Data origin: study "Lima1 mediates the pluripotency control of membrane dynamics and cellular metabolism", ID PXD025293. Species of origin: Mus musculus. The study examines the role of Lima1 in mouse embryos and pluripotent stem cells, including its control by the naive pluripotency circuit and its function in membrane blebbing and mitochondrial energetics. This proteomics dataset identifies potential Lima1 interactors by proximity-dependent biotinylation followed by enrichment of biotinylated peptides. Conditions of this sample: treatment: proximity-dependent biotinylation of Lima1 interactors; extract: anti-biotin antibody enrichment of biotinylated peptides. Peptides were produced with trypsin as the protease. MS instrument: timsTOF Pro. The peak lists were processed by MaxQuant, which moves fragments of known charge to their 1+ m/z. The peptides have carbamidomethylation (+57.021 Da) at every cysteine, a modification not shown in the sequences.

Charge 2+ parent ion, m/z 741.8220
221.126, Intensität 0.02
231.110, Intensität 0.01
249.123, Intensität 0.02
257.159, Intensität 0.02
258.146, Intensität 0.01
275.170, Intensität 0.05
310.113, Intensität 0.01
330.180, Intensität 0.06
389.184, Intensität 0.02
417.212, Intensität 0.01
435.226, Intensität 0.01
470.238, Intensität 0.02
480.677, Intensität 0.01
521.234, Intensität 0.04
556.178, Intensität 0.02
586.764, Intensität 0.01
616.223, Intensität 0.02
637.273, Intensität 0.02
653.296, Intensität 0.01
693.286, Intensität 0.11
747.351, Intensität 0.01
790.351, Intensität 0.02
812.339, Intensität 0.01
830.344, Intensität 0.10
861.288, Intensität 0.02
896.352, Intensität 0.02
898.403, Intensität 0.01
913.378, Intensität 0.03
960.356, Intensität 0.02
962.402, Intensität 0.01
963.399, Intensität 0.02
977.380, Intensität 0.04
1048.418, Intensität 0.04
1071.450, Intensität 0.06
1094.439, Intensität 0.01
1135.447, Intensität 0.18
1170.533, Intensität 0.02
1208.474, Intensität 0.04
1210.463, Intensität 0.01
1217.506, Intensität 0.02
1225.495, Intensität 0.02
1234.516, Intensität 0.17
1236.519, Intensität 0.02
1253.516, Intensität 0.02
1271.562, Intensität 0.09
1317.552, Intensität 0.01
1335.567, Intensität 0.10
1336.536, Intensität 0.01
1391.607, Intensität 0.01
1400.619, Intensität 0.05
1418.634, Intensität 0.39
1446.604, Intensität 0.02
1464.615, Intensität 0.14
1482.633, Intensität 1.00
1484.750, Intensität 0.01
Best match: FTVSAM(ox)HGDMDQK
Estimated probability: 99%
Mods: oxidation on M6 | Error: +1.0 ppm | Share of listed intensity explained: 72% | Bond coverage: 10 of 12 | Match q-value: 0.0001 | Taxon: Mus musculus | Measured neutral mass: 1481.629 Da | Specificity: one end was not made by the enzyme
Identified fragments: 1482.633: p, 1135.447: y_10, 1234.516: y_11, 693.286: y_6, 1335.567: y_12, 830.344: y_7, 1271.562: y_12-CH4SO, 1071.450: y_10-CH4SO, 330.180: b_3-H2O, 275.170: y_2, 1208.474: b_11, 977.380: y_8, 521.234: y_4, 1048.418: y_9, 913.378: y_8-CH4SO, 790.351: b_7, 257.159: y_2-H2O, 221.126: a_2, 960.356: y_8-NH3, 249.123: b_2, 1317.552: y_12-H2O, 962.402: b_9, 417.212: b_4-H2O, 653.296: b_6, 898.403: b_9-CH4SO, 435.226: b_4, 1336.536: b_12, 812.339: y_7-H2O, 258.146: y_2-NH3, 310.113: internal-HGD, 231.110: b_2-H2O, 480.677: y_8-NH3 2+